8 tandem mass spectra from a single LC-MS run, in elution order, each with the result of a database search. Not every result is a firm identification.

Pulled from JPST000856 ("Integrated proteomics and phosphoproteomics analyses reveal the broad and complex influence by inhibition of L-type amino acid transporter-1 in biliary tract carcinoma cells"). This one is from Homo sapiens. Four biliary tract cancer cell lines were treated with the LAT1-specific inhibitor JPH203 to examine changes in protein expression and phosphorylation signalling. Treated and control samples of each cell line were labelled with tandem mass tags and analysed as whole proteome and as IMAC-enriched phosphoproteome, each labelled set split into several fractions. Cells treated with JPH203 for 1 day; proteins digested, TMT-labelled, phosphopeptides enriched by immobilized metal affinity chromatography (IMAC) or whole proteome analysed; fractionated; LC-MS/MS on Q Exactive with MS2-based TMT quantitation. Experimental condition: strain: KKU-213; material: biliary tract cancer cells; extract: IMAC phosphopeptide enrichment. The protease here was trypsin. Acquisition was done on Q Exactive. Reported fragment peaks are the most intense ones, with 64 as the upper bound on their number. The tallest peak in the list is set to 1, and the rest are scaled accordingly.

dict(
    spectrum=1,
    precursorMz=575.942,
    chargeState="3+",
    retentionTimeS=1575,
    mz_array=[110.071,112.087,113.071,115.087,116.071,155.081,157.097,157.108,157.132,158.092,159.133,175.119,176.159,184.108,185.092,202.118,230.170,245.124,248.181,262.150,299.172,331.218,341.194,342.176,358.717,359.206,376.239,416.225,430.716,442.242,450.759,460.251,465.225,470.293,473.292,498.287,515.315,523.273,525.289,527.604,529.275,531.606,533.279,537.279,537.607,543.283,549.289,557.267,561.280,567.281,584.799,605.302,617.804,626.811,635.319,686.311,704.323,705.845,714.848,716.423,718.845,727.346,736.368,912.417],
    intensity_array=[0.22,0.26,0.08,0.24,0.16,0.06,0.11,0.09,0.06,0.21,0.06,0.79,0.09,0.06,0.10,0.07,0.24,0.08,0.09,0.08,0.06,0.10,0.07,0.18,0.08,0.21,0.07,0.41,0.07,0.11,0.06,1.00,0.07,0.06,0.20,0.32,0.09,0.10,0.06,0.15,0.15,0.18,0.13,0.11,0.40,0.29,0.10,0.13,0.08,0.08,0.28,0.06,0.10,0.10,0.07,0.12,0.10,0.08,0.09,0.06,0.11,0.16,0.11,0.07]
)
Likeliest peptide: [TMT6plex]-ERPSS[Phospho]REDTPSR - 85%; or [TMT6plex]-ERPS[Phospho]SREDTPSR - 10%
Localization is not certain.
Elemental formula: C63[13C]4H114N22[15N]O28P
Backbone bonds with an ion: 7 of 11
Organism: Homo sapiens
Ions assigned (top candidate): 112.087 (imm R-NH3); 157.097 (internal-PS-CO); 157.108 (y1-H2O); 158.092 (y1-NH3); 175.119 (y1); 185.092 (internal-PS); 230.170 (intact tag); 245.124 (y2-NH3); 262.150 (y2); 331.218 (a1); 341.194 (y3-H2O); 342.176 (y3-NH3); 359.206 (b1); 430.716 (y7++); 442.242 (y4-H2O); 460.251 (y4); 465.225 (y8-H3PO4++); 498.287 (b2-NH3); 515.315 (b2); 543.283 (precursor-H3PO4+++); 557.267 (y5-H2O); 584.799 (b8-H3PO4++); 635.319 (b9-H3PO4++); 686.311 (y6-H2O); 704.323 (y6)

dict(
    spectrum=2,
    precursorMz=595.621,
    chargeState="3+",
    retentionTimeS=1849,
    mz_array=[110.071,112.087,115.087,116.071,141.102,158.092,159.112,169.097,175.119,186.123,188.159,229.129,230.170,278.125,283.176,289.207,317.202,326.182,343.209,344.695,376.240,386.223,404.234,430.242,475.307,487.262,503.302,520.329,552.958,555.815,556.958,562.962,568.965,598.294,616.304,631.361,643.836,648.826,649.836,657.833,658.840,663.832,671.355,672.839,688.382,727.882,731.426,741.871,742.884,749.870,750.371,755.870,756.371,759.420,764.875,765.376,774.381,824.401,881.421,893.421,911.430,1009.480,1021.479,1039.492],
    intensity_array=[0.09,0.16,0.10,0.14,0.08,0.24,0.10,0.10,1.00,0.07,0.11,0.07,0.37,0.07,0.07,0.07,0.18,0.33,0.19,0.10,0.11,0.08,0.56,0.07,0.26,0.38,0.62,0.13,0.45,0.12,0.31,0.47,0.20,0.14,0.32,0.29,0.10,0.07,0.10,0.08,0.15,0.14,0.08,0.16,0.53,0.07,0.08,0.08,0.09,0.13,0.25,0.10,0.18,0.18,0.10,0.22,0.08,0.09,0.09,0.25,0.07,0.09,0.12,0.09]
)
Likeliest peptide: [TMT6plex]-SSVQGASS[Phospho]REGSPAR - 55%; or [TMT6plex]-SSVQGAS[Phospho]SREGSPAR - 40%
Localization is not certain.
Organism: Homo sapiens
Ions assigned (top candidate): 112.087 (imm R-NH3); 141.102 (internal-PA-CO); 158.092 (y1-NH3); 169.097 (internal-PA); 175.119 (y1); 229.129 (y2-NH3); 230.170 (intact tag); 289.207 (a1); 317.202 (b1); 326.182 (y3-NH3); 343.209 (y3); 376.240 (a2); 386.223 (b2-H2O); 404.234 (b2); 430.242 (y4); 475.307 (a3); 487.262 (y5); 503.302 (b3); 562.962 (precursor-H3PO4+++); 598.294 (y6-H2O); 616.304 (y6); 631.361 (b4); 671.355 (b5-NH3); 672.839 (b12-H3PO4++); 688.382 (b5); 731.426 (a6); 759.420 (b6)

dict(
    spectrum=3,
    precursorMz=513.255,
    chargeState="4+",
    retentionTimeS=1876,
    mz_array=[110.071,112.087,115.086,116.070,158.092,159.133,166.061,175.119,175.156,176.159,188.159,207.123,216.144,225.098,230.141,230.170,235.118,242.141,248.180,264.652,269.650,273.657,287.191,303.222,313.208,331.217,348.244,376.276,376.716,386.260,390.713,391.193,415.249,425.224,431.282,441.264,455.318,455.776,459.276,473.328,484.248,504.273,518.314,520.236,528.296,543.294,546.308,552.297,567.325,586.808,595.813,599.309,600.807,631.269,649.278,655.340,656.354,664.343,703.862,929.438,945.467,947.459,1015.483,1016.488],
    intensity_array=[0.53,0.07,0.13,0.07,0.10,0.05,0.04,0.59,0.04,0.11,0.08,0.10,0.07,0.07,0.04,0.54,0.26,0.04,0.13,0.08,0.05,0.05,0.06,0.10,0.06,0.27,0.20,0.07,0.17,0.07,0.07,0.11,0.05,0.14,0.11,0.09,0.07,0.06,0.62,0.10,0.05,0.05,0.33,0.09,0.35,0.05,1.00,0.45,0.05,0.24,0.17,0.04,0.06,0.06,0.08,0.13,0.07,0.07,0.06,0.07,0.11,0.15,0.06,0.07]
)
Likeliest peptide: [TMT6plex]-TQSPHS[Phospho]PK[TMT6plex]EESER - 99%
Elemental formula: C77[13C]8H139N22[15N]2O32P
Backbone bonds with an ion: 9 of 12
Organism: Homo sapiens
Ions assigned: 110.071 (imm H); 112.087 (imm R-NH3); 158.092 (y1-NH3); 175.119 (y1); 207.123 (internal-PH-CO); 230.170 (intact tag); 235.118 (internal-PH); 303.222 (a1); 331.217 (b1); 390.713 (b5++); 391.193 (y3); 425.224 (b6-H3PO4++); 431.282 (a2); 441.264 (b2-H2O); 455.318 (internal-PK[TMT6plex]); 459.276 (b2); 518.314 (a3); 520.236 (y4); 528.296 (b3-H2O); 543.294 (y7-H2O++); 546.308 (b3); 552.297 (y7++); 586.808 (y8-H3PO4++); 631.269 (y5-H2O); 649.278 (y5); 655.340 (y9-H3PO4++); 703.862 (y10-H3PO4++); 929.438 (b12-H2O++)

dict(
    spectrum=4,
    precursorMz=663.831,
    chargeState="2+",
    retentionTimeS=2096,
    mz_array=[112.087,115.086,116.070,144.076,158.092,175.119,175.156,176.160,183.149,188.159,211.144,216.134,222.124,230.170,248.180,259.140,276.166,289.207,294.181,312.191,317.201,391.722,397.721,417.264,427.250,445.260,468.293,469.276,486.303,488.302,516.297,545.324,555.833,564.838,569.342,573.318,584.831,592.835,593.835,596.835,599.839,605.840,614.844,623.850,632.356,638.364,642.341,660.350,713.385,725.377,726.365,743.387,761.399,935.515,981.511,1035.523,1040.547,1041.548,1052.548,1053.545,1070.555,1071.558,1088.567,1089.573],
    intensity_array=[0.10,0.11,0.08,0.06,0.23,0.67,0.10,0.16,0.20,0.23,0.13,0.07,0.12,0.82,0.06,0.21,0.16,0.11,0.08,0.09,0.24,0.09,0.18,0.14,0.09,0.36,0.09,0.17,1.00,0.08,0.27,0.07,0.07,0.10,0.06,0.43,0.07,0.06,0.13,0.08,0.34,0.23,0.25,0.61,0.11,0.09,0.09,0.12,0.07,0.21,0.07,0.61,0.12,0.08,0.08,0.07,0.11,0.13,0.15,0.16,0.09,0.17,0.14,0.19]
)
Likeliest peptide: [TMT6plex]-SQAGST[Phospho]PLTR - 90%
Elemental formula: C49[13C]4H93N15[15N]O21P
Backbone bonds with an ion: 8 of 9
Organism: Homo sapiens
Ions assigned: 112.087 (imm R-NH3); 158.092 (y1-NH3); 175.119 (y1); 183.149 (internal-PL-CO); 211.144 (internal-PL); 230.170 (intact tag); 259.140 (y2-NH3); 276.166 (y2); 289.207 (a1); 294.181 (internal-PLT-H2O); 312.191 (internal-PLT); 317.201 (b1); 417.264 (a2); 427.250 (b2-H2O); 445.260 (b2); 468.293 (y4-H2O); 469.276 (y4-NH3); 486.303 (y4); 488.302 (a3); 516.297 (b3); 545.324 (a4); 569.342 (y5-H3PO4); 573.318 (b4); 614.844 (precursor-H3PO4++); 632.356 (a5); 642.341 (b5-H2O); 660.350 (b5); 743.387 (b6-H3PO4)

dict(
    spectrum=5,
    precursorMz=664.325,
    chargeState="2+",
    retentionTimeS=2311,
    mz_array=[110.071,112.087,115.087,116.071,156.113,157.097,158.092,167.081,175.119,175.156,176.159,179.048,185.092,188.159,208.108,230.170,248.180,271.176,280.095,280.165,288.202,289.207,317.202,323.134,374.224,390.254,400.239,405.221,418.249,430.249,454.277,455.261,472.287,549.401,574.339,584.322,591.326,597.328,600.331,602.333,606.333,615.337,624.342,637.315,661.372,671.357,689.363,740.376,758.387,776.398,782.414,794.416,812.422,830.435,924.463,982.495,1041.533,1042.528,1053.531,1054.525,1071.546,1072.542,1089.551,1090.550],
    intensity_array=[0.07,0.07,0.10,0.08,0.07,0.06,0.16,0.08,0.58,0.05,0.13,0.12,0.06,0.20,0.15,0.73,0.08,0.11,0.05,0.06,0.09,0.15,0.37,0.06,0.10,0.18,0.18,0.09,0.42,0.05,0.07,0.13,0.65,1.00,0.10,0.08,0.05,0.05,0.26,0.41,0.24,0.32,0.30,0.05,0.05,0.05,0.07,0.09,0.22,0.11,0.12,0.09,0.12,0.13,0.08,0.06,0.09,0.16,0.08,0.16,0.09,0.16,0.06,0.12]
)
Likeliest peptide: [TMT6plex]-STPSSS[Phospho]PSLR - 95%
Elemental formula: C49[13C]4H92N14[15N]O22P
Backbone bonds with an ion: 7 of 9
Organism: Homo sapiens
Ions assigned: 112.087 (imm R-NH3); 157.097 (internal-PS-CO); 158.092 (y1-NH3); 167.081 (internal-PS-H2O); 175.119 (y1); 185.092 (internal-PS); 230.170 (intact tag); 271.176 (y2-NH3); 288.202 (y2); 289.207 (a1); 317.202 (b1); 390.254 (a2); 400.239 (b2-H2O); 418.249 (b2); 454.277 (y4-H2O); 455.261 (y4-NH3); 472.287 (y4); 574.339 (a4); 584.322 (b4-H2O); 602.333 (b4); 615.337 (precursor-H3PO4++); 661.372 (a5); 671.357 (b5-H2O); 689.363 (b5); 758.387 (b6-H3PO4); 812.422 (y8-H3PO4)

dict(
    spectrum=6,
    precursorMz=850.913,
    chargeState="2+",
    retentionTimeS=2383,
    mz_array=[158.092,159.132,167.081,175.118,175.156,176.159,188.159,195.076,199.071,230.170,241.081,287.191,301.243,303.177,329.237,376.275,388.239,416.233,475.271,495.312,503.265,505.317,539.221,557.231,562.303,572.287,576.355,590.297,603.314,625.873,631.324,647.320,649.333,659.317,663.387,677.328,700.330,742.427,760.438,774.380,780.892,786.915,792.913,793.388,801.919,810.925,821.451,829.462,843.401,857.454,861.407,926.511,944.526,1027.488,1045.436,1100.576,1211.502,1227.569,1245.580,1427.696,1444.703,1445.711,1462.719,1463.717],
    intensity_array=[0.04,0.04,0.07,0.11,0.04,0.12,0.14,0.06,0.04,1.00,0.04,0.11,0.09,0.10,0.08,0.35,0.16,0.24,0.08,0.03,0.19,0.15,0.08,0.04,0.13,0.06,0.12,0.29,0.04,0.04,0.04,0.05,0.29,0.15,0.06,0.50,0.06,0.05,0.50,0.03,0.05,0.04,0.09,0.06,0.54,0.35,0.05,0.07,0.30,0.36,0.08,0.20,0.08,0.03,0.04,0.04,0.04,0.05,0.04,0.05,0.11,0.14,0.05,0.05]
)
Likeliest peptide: [TMT6plex]-GESSSPS[Phospho]PSAEK[TMT6plex] - 99%
Elemental formula: C62[13C]8H116N15[15N]2O29P
Backbone bonds with an ion: 11 of 11
Organism: Homo sapiens
Ions assigned: 230.170 (intact tag); 287.191 (b1); 376.275 (y1); 388.239 (a2); 416.233 (b2); 475.271 (a3); 503.265 (b3); 505.317 (y2); 562.303 (a4); 572.287 (b4-H2O); 576.355 (y3); 590.297 (b4); 649.333 (a5); 659.317 (b5-H2O); 663.387 (y4); 677.328 (b5); 742.427 (y5-H2O); 760.438 (y5); 774.380 (b6); 801.919 (precursor-H3PO4++); 829.462 (y6-H3PO4); 843.401 (b7-H3PO4); 926.511 (y7-H3PO4); 1027.488 (b9-H3PO4); 1100.576 (y9-H3PO4); 1227.569 (b11-H3PO4)

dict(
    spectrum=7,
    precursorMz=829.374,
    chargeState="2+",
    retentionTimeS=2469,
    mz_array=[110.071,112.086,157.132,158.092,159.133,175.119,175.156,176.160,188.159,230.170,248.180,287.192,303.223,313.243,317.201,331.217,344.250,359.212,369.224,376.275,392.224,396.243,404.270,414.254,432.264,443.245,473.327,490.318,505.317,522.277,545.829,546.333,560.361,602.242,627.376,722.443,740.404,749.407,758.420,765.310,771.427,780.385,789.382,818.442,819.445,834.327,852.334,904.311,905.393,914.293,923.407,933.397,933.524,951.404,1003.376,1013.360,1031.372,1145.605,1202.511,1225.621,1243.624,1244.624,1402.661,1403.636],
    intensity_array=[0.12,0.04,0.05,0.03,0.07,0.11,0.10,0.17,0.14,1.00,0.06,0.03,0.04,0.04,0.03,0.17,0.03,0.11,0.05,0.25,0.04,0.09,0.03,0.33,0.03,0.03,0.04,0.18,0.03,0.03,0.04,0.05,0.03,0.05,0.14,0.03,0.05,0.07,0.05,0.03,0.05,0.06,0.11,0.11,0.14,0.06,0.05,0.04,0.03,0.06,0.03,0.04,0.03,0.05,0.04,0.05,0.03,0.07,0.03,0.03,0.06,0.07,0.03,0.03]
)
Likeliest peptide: [TMT6plex]-EY[Phospho]YS[Phospho]VHNK[TMT6plex] - 65%; or [TMT6plex]-EYY[Phospho]S[Phospho]VHNK[TMT6plex] - 35%
Localization is not certain.
Organism: Homo sapiens
Ions assigned (top candidate): 110.071 (imm H); 230.170 (intact tag); 331.217 (a1); 359.212 (b1); 376.275 (y1); 490.318 (y2); 602.242 (b2); 627.376 (y3); 765.310 (b3); 780.385 (precursor-H3PO4++); 834.327 (b4-H3PO4); 914.293 (b4-H2O); 933.397 (b5-H3PO4); 1003.376 (a5); 1013.360 (b5-H2O); 1031.372 (b5)

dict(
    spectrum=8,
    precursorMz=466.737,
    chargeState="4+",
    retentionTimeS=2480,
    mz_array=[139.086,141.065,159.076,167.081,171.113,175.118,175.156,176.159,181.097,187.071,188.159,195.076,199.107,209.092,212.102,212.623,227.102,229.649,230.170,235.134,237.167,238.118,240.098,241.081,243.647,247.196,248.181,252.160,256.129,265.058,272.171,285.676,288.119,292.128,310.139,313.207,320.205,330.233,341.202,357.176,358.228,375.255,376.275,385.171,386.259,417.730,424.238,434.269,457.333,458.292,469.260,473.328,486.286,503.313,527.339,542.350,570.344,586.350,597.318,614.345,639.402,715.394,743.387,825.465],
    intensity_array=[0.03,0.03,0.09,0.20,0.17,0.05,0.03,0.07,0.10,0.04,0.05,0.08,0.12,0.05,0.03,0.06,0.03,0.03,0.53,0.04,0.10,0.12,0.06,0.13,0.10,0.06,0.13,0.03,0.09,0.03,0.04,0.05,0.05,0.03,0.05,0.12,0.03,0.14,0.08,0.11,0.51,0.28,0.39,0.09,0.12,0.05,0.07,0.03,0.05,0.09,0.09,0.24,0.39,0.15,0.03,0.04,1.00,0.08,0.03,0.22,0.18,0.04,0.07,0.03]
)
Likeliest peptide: [TMT6plex]-QQQEPTGEPS[Phospho]PK[TMT6plex] - 99%
Elemental formula: C71[13C]8H129N18[15N]2O29P
Backbone bonds with an ion: 6 of 11
Organism: Homo sapiens
Ions assigned: 230.170 (intact tag); 237.167 (y2++); 238.118 (internal-PTG-H2O); 256.129 (internal-PTG); 288.119 (internal-TGE); 320.205 (y4-H3PO4++); 330.233 (a1); 358.228 (b1); 376.275 (y1); 385.171 (internal-EPTG); 458.292 (a2); 469.260 (b2-NH3); 473.328 (y2); 486.286 (b2); 542.350 (y3-H3PO4); 586.350 (a3); 597.318 (b3-NH3); 614.345 (b3); 639.402 (y4-H3PO4); 715.394 (a4); 743.387 (b4); 825.465 (y6-H3PO4)